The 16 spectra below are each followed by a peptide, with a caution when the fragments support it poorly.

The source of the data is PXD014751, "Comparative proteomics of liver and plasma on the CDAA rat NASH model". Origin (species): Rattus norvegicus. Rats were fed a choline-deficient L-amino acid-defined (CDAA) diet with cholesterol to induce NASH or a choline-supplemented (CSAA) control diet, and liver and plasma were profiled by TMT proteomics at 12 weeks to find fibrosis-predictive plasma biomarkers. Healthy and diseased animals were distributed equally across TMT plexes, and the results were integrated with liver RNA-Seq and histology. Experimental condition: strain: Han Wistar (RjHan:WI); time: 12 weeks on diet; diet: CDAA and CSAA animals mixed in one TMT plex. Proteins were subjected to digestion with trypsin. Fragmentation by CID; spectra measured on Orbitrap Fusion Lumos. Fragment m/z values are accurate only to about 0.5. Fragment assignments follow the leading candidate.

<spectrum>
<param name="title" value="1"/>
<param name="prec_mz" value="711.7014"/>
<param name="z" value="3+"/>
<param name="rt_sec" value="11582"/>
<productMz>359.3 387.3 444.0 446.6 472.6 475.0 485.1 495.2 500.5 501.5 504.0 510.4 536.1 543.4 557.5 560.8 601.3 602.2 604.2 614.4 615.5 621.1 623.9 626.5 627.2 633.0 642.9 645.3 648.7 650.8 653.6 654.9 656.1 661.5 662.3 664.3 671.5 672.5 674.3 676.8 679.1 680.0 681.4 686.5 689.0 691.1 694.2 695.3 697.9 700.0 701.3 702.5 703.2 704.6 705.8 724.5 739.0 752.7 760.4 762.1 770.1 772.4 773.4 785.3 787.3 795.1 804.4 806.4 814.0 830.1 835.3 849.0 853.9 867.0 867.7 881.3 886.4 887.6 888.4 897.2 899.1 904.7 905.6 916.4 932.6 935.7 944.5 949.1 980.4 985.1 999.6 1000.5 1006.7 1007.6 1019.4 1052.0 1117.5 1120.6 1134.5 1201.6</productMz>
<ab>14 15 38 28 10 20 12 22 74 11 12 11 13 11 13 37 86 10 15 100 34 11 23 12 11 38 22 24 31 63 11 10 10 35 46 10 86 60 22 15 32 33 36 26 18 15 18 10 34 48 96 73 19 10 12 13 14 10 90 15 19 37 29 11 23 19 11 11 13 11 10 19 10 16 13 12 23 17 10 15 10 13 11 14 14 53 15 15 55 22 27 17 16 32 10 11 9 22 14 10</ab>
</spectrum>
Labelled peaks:
  359.3 y3
  510.4 y10 2+
  601.3 b9 2+
  614.4 y6
  615.5 y6 isotope
  701.3 y7
  760.4 b12 2+
  772.4 y8
  886.4 b6
  932.6 y9
  935.7 b16-H2O 2+
  944.5 b16 2+
  980.4 b17 2+
  999.6 b7
  1000.5 b7 isotope
  1019.4 y10
  1134.5 y11
  1201.6 b9
Ranked matches:
  [TMT6plex]-C[Carbamidomethyl]ALQALIDSC[Carbamidomethyl]ASPASLAR [near certain]

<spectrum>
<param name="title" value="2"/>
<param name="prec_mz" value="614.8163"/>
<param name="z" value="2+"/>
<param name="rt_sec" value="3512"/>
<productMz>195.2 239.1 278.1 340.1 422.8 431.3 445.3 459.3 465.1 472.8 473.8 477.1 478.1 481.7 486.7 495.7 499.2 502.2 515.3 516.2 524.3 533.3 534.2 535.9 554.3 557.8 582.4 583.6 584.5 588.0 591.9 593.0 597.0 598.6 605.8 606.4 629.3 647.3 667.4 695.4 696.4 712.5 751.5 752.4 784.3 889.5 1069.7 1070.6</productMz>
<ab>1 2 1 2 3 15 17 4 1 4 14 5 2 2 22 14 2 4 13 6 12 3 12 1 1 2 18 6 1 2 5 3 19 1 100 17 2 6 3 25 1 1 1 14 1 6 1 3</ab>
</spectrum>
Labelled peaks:
  239.1 y2
  340.1 y3
  445.3 b2
  459.3 y4-H2O
  477.1 y4
  478.1 y4 isotope
  486.7 b7-H2O 2+
  495.7 b7 2+
  515.3 b8-H2O 2+
  524.3 b8 2+
  534.2 y5
  582.4 b3
  605.8 prec-H2O 2+
  647.3 y6
  667.4 a4
  695.4 b4
  696.4 b4 isotope
  752.4 b5
  889.5 b6
Ranked matches:
  [TMT6plex]-TNHIGHTGY [near certain]

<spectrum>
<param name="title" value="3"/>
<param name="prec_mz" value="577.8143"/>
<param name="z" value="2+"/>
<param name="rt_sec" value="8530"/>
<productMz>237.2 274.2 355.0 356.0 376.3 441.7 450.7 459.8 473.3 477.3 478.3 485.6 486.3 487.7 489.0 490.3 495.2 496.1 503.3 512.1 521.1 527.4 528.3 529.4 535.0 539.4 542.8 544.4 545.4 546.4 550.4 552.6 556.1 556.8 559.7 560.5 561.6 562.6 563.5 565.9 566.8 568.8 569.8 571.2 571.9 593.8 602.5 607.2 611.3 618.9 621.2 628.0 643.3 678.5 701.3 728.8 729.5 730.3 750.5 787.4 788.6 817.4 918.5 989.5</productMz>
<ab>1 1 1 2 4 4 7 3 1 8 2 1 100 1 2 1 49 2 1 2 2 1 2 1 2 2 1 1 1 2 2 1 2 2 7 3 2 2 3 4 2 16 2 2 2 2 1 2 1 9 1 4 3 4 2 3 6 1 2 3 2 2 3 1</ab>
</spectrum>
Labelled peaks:
  512.1 y5
  568.8 prec-H2O 2+
  643.3 b5
  918.5 b8
Ranked matches:
  [TMT6plex]-AVGSVSSTAF [likely]

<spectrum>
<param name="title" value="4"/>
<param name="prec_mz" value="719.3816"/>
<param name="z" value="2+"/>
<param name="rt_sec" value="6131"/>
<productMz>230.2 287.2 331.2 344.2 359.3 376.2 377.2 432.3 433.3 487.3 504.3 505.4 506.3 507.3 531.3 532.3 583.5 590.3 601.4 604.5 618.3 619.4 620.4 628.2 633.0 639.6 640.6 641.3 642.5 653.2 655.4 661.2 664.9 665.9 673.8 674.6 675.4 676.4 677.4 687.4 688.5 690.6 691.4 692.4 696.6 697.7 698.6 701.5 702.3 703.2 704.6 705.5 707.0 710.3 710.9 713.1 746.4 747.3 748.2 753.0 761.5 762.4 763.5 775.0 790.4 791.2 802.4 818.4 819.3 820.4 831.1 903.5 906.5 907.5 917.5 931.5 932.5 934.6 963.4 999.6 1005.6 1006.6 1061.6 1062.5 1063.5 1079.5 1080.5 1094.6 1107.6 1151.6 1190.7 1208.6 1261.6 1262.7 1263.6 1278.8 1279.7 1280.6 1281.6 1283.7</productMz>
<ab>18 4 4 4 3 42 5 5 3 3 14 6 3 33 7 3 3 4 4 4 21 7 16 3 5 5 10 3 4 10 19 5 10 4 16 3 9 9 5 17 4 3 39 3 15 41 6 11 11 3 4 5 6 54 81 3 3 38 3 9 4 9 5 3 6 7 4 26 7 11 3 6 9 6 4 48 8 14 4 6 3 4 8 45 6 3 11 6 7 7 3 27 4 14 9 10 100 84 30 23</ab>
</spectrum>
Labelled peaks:
  287.2 b1
  344.2 b2
  359.3 y1-NH3
  376.2 y1
  377.2 y1 isotope
  504.3 b3
  505.4 b3 isotope
  507.3 y2
  590.3 a4
  601.4 b4-NH3
  618.3 b4
  619.4 b4 isotope
  620.4 y3
  691.4 y4
  692.4 y4 isotope
  710.3 prec-H2O 2+
  747.3 b5
  748.2 b5 isotope
  790.4 a6
  818.4 b6
  819.3 b6 isotope
  820.4 y5
  903.5 a7
  917.5 y6-NH3
  931.5 b7
  932.5 b7 isotope
  934.6 y6
  1062.5 b8
  1063.5 b8 isotope
  1094.6 y7
  1151.6 y8
Ranked matches:
  [TMT6plex]-GGC[Carbamidomethyl]NEALMK[TMT6plex] [near certain]

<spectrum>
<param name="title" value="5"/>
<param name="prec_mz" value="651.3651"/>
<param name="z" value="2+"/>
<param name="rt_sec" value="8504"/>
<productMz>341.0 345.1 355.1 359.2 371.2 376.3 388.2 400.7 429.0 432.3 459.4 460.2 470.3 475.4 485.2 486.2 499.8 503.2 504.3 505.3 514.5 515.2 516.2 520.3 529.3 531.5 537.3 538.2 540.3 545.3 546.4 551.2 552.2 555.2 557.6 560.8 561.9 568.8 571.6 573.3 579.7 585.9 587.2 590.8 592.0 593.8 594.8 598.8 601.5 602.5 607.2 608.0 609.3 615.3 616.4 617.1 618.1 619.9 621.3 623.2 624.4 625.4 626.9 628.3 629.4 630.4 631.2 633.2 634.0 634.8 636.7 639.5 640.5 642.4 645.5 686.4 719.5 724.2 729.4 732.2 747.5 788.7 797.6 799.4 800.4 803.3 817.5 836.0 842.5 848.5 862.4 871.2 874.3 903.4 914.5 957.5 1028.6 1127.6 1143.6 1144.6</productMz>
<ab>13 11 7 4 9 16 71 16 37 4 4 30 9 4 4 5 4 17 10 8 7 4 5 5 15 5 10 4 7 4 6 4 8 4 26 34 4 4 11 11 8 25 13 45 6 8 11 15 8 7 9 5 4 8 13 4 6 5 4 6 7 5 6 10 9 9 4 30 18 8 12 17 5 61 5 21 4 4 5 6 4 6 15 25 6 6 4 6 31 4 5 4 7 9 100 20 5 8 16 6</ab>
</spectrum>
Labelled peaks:
  345.1 b1
  371.2 y3-NH3
  388.2 y3
  432.3 a2
  460.2 b2
  486.2 y4-NH3
  503.2 y4
  545.3 a3
  555.2 b3-H2O
  573.3 b3
  616.4 y5
  642.4 prec-H2O 2+
  686.4 b4
  729.4 y6
  799.4 b5
  800.4 b5 isotope
  842.5 y7
  914.5 b6
  957.5 y8
  1028.6 b7
  1127.6 b8
Ranked matches:
  [TMT6plex]-DDLLLN[Deamidated]NVR [near certain]

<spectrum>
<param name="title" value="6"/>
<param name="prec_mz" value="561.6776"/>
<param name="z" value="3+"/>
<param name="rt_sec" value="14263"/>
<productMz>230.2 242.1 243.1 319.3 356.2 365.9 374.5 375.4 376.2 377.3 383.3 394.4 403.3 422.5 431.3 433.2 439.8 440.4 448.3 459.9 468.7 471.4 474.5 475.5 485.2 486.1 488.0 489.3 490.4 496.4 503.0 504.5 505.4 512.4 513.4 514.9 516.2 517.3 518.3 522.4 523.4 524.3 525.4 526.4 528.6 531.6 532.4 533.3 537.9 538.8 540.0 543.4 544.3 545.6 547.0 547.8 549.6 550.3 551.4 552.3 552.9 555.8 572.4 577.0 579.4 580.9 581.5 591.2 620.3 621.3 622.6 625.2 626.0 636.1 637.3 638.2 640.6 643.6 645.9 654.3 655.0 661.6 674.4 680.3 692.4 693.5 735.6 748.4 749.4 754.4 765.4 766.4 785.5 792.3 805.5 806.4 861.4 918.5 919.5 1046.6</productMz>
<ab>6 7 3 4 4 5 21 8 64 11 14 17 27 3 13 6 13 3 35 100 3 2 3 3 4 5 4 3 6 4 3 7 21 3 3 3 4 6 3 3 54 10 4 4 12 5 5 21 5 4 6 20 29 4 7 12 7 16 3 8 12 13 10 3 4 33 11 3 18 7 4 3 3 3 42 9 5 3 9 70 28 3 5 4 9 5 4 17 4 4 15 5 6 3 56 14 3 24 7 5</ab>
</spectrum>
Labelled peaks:
  376.2 y1
  383.3 y4 2+
  394.4 b5-H2O 2+
  403.3 b5 2+
  439.8 y5 2+
  459.9 b6 2+
  490.4 b2
  496.4 y6 2+
  505.4 y2-H2O
  523.4 y2
  524.3 y2 isotope
  555.8 prec-H2O 3+
  580.9 b8 2+
  620.3 y3-NH3
  621.3 y3-NH3 isotope
  637.3 y3
  638.2 y3 isotope
  654.3 b9 2+ or y9 2+
  674.4 b4-H2O
  692.4 b4
  748.4 y4-NH3
  749.4 y4-NH3 isotope
  765.4 y4
  766.4 y4 isotope
  805.5 b5
  806.4 b5 isotope
  918.5 b6
  919.5 b6 isotope
  1046.6 b7
Ranked matches:
  [TMT6plex]-FLTTILQNFK[TMT6plex] [near certain]

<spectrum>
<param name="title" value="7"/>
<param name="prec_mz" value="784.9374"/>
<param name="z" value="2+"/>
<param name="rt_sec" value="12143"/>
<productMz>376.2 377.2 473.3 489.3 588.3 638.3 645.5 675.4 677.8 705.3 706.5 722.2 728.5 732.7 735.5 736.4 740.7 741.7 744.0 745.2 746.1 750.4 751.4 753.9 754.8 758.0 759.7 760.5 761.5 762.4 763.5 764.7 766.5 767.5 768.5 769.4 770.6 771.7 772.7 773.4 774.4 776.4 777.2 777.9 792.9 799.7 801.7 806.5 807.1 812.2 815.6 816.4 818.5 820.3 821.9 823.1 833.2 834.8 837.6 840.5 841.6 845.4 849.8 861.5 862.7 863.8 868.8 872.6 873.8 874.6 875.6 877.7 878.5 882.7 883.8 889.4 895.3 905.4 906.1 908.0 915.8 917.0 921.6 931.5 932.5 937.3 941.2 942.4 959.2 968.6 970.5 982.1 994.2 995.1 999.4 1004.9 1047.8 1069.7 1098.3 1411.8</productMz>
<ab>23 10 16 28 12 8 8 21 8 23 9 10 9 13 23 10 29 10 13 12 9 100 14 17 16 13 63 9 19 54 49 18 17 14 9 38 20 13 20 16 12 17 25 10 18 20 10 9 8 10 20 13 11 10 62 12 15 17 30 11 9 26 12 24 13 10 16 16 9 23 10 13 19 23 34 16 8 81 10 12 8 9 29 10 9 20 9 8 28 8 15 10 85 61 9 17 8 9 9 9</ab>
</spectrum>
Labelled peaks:
  376.2 y1
  735.5 y4 or b4
  834.8 y5 or b5
  931.5 y6 or b6
Ranked matches:
  [TMT6plex]-FFNPVPMMK[TMT6plex] [toss-up]

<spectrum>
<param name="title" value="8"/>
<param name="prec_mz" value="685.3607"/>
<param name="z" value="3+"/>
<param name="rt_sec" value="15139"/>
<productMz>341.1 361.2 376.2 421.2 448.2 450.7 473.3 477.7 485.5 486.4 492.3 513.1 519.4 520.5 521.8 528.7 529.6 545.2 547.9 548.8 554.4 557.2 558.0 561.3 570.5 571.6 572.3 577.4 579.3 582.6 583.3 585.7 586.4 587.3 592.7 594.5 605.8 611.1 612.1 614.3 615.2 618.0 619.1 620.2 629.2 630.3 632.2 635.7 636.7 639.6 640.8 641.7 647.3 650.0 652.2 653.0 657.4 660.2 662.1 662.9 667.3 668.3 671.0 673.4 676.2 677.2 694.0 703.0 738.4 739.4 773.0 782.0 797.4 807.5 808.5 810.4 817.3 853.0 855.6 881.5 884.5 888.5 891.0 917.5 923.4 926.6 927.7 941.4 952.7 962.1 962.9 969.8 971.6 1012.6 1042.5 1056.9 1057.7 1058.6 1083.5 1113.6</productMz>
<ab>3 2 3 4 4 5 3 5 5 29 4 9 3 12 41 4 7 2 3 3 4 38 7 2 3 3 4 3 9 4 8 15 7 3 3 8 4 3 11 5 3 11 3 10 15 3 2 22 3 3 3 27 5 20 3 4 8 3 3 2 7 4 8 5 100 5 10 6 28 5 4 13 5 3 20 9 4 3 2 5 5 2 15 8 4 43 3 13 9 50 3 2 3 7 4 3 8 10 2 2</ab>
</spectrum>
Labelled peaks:
  421.2 y4
  486.4 b7 2+
  492.3 y5
  557.2 b9 2+
  579.3 y6
  585.7 b10 2+
  620.2 b11-H2O 2+
  629.2 b11 2+
  694.0 b12-H2O 2+
  738.4 b13 2+
  782.0 b14 2+
  797.4 y8
  808.5 b15-H2O 2+
  884.5 y9
  891.0 b16 2+
  926.6 b17 2+
  941.4 y10
  962.1 b18 2+
  971.6 b7
  1012.6 y11
  1042.5 b8
  1083.5 y12
  1113.6 b9
Ranked matches:
  [TMT6plex]-LSDLQNAAAGSFASAFAAL [very likely]

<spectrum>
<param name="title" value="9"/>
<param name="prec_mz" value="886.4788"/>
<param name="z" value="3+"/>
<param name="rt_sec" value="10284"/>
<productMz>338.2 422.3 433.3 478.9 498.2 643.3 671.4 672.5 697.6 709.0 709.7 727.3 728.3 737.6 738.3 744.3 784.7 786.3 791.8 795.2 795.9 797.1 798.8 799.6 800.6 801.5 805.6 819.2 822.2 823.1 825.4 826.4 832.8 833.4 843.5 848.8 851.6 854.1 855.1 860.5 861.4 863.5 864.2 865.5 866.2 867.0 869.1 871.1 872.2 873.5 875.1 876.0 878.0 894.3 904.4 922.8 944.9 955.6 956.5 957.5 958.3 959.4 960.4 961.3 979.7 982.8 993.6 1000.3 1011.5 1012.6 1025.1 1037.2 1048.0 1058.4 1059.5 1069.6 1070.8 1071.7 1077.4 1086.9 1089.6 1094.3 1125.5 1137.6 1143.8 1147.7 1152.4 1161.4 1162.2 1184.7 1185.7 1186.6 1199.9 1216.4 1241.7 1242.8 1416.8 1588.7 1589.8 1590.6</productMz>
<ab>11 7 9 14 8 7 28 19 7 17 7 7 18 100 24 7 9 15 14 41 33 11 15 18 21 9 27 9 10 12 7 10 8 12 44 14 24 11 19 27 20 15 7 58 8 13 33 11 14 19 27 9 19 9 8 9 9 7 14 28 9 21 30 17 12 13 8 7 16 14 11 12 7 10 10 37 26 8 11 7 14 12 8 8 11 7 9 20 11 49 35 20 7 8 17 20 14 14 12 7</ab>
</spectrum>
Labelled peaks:
  338.2 y2
  422.3 b6 2+
  643.3 b4
  671.4 y5
  709.0 y12 2+
  737.6 y13 2+
  744.3 b5
  795.2 y14 2+
  800.6 b13 2+
  825.4 b6-H2O
  843.5 b6
  851.6 y15 2+
  956.5 b7
  957.5 y17 2+
  959.4 y8
  1058.4 y9
  1069.6 b8
  1070.8 b8 isotope
  1094.3 y20 2+
  1184.7 b9
  1185.7 b9 isotope
  1241.7 b10
  1588.7 y14
  1589.8 y14 isotope
Ranked matches:
  [TMT6plex]-QITATVLIN[Deamidated]GPNFVSSNPHVYR [near certain]

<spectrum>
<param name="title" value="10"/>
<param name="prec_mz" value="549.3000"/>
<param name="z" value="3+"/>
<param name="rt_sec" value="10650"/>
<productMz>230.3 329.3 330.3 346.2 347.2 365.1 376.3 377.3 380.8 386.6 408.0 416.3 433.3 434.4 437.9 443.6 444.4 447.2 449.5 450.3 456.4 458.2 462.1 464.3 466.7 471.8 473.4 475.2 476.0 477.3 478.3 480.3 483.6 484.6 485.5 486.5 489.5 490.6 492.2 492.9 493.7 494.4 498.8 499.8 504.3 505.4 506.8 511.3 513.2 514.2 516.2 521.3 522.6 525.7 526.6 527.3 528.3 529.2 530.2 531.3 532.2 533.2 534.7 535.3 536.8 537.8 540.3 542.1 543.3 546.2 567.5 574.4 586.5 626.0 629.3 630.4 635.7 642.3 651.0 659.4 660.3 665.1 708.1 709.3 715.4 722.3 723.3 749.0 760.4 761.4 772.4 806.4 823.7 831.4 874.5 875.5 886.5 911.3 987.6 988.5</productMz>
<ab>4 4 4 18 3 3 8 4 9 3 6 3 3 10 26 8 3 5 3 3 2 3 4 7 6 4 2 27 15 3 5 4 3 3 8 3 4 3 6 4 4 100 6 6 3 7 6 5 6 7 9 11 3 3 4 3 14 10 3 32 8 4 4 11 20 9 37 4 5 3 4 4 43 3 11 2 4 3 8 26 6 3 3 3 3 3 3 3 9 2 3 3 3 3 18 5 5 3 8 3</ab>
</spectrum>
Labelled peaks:
  346.2 y3
  380.8 b5 2+
  437.9 b6 2+
  475.2 y4
  485.5 b7-H2O 2+
  494.4 b7 2+
  516.2 b3
  528.3 y5-H2O
  546.2 y5
  586.5 b9 2+
  629.3 b4
  630.4 b4 isotope
  651.0 b10 2+
  659.4 y6
  660.3 y6 isotope
  760.4 b5
  761.4 b5 isotope
  772.4 y7
  874.5 b6
  875.5 b6 isotope
  886.5 y8
  987.6 b7
  988.5 b7 isotope
Ranked matches:
  [TMT6plex]-TANLMNLLAENGR [near certain]

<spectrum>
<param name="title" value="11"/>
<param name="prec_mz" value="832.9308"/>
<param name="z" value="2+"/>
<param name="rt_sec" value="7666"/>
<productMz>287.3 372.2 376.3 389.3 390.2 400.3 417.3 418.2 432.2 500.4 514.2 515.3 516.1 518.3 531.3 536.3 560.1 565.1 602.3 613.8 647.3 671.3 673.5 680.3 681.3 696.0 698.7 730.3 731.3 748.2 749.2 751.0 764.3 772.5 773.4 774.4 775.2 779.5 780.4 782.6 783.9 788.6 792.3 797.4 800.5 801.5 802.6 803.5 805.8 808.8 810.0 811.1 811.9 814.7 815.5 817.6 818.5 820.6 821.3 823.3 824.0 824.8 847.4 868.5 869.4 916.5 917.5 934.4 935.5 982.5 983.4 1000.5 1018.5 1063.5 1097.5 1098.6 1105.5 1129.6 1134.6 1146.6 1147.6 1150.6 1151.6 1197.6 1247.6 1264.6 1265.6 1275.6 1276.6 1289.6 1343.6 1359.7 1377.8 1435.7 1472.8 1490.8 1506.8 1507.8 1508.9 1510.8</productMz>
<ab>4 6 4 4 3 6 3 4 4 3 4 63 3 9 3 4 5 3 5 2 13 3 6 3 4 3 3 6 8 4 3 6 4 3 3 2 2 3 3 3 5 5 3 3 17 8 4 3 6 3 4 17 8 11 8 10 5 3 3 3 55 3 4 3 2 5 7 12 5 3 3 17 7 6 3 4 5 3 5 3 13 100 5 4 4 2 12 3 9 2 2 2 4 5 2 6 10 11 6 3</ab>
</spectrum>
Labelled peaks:
  287.3 b1
  389.3 y3
  400.3 b2
  500.4 y4-H2O
  515.3 b3
  518.3 y4
  602.3 b4
  647.3 y5
  730.3 y6-H2O
  731.3 b5
  800.5 b6-H2O
  801.5 b6-H2O isotope
  818.5 b6
  824.0 prec-H2O 2+
  847.4 y7
  916.5 y8-H2O
  934.4 y8
  935.5 y8 isotope
  1000.5 b8-H2O
  1018.5 b8
  1063.5 y9
  1129.6 b9-H2O
  1147.6 b9
  1150.6 y10
  1151.6 y10 isotope
  1247.6 y11-H2O
  1265.6 y11
  1276.6 b10
  1359.7 b11-H2O
  1472.8 b12-H2O
  1490.8 b12
Ranked matches:
  [TMT6plex]-GLN[Deamidated]SESVTEETLR [near certain]

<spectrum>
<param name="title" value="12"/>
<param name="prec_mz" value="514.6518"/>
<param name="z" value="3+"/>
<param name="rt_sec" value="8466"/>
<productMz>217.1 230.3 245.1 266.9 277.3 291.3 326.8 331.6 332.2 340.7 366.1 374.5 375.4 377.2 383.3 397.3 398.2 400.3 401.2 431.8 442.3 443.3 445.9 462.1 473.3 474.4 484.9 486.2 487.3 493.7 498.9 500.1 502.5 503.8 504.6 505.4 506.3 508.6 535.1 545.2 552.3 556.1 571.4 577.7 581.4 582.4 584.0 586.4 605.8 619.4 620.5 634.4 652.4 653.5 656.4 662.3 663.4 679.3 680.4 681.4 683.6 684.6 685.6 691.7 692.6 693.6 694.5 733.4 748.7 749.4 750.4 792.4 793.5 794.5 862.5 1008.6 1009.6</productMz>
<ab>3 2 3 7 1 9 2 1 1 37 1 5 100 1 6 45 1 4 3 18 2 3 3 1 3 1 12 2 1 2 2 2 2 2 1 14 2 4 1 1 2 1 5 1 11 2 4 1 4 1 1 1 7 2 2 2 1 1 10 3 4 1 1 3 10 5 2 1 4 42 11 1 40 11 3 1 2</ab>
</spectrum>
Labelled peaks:
  291.3 b3 2+
  326.8 y3 2+
  340.7 b4 2+
  375.4 y4 2+
  397.3 b5 2+
  431.8 y5 2+
  445.9 b6 2+
  505.4 y2
  506.3 y2 isotope
  581.4 b3
  582.4 b3 isotope
  584.0 b8 2+
  652.4 y3
  653.5 y3 isotope
  680.4 b4
  681.4 b4 isotope
  749.4 y4
  750.4 y4 isotope
  793.5 b5
  794.5 b5 isotope
  862.5 y5
Ranked matches:
  [TMT6plex]-ITHVLPFEK[TMT6plex] [near certain]

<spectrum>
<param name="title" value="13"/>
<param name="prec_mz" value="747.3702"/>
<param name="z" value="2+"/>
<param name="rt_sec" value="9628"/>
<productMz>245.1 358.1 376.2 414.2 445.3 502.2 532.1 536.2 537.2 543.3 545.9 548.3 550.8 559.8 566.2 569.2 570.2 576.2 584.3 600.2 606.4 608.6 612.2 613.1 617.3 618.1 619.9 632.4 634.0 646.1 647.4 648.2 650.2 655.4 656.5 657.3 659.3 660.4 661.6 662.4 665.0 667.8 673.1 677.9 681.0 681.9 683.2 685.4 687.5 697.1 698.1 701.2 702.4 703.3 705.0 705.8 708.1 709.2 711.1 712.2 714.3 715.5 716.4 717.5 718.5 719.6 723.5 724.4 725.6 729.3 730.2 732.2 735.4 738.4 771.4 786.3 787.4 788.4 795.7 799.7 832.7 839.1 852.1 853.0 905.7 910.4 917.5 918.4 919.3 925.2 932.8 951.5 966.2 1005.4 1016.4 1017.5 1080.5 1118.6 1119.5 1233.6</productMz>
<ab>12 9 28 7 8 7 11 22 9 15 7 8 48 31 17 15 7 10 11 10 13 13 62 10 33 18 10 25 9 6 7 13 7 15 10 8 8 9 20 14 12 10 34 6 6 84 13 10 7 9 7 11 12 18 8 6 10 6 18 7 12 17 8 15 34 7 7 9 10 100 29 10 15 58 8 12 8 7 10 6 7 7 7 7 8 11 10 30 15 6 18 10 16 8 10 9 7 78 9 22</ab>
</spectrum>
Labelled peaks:
  358.1 y3-H2O
  376.2 y3
  414.2 b2
  543.3 b3
  576.2 y5
  657.3 b4
  723.5 y6
  738.4 prec-H2O 2+
  771.4 b5
  918.4 b6
  919.3 b6 isotope
  951.5 y8
  1005.4 b7
  1080.5 y9
  1118.6 b8
  1119.5 b8 isotope
  1233.6 b9
Ranked matches:
  [TMT6plex]-ALENNM[Oxidation]SLDEI [very likely]

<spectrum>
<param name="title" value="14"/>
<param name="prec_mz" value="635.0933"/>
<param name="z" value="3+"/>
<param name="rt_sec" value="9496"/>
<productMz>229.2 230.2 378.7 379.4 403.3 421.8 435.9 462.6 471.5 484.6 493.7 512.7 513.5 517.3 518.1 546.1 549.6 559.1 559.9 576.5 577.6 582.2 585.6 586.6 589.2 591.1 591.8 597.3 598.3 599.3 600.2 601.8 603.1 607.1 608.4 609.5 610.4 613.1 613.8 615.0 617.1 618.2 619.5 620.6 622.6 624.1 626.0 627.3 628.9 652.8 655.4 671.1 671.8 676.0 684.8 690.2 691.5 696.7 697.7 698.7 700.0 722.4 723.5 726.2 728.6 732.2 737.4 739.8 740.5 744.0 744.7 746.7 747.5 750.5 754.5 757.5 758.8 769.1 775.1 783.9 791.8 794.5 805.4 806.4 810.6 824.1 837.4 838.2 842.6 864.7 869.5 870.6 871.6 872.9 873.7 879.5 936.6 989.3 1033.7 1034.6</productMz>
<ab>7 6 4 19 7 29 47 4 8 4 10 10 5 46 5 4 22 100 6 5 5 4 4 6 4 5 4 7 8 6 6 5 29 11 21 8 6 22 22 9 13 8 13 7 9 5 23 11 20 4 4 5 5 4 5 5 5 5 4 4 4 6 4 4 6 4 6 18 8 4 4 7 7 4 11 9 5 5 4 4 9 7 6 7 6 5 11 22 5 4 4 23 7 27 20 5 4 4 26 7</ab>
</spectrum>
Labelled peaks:
  229.2 y2
  379.4 b3 2+
  435.9 b4 2+
  512.7 b6 2+
  517.3 y8 2+
  559.1 b10 3+
  757.5 b3
  838.2 b10 2+
  870.6 b4
  871.6 b4 isotope
  936.6 y7
  1033.7 y8
  1034.6 y8 isotope
Ranked matches:
  [TMT6plex]-K[TMT6plex]LGIPGPK[TMT6plex]PVPL [near certain]

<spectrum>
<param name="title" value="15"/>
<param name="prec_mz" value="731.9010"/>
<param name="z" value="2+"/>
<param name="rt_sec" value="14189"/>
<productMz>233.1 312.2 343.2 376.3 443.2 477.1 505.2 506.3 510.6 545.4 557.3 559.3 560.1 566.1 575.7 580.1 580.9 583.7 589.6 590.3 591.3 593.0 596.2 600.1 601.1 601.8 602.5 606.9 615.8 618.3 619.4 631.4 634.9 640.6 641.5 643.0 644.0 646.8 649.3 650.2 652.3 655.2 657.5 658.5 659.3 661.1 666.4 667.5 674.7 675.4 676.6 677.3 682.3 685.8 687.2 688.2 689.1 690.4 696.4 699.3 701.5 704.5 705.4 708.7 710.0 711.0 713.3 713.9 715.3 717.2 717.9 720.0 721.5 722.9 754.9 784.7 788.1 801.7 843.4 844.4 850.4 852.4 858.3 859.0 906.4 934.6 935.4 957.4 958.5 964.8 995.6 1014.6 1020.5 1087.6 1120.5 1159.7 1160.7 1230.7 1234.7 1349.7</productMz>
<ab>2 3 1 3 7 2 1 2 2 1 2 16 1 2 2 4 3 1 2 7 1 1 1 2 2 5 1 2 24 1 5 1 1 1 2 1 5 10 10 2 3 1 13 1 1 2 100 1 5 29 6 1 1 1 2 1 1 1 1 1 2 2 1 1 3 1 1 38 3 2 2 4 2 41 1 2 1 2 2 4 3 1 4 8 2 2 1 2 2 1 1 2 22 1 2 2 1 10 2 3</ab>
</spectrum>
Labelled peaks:
  443.2 y4
  506.3 b2
  619.4 b3
  722.9 prec-H2O 2+
  844.4 y8
  906.4 b6
  1020.5 b7
  1230.7 b9
Ranked matches:
  [TMT6plex]-IYIGDDNPLTL [near certain]

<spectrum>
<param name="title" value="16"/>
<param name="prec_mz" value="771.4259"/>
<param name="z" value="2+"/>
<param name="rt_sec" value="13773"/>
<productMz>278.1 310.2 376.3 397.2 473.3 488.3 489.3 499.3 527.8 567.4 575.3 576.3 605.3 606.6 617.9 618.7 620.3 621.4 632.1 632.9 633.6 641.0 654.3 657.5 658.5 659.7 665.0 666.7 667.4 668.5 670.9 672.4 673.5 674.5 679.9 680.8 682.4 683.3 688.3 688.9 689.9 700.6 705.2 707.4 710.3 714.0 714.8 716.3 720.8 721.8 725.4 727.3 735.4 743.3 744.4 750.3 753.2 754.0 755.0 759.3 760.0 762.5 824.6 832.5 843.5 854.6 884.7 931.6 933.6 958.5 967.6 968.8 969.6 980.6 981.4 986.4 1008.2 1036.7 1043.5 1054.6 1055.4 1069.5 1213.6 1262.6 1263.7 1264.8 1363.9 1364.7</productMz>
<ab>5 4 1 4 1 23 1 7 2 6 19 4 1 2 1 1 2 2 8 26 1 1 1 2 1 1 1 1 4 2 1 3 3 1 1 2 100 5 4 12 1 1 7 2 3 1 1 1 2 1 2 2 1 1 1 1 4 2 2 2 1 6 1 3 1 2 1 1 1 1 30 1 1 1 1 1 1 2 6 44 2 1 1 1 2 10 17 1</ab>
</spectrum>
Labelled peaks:
  278.1 y2
  488.3 y4
  489.3 y4 isotope
  499.3 b3
  575.3 y5
  576.3 y5 isotope
  688.3 y6
  762.5 prec-H2O 2+
  854.6 b6
  967.6 b7
  1043.5 y9
  1054.6 b8
  1055.4 b8 isotope
  1264.8 b10
  1363.9 b11
  1364.7 b11 isotope
Ranked matches:
  [TMT6plex]-VGLPEEISPLVC[Carbamidomethyl] [near certain]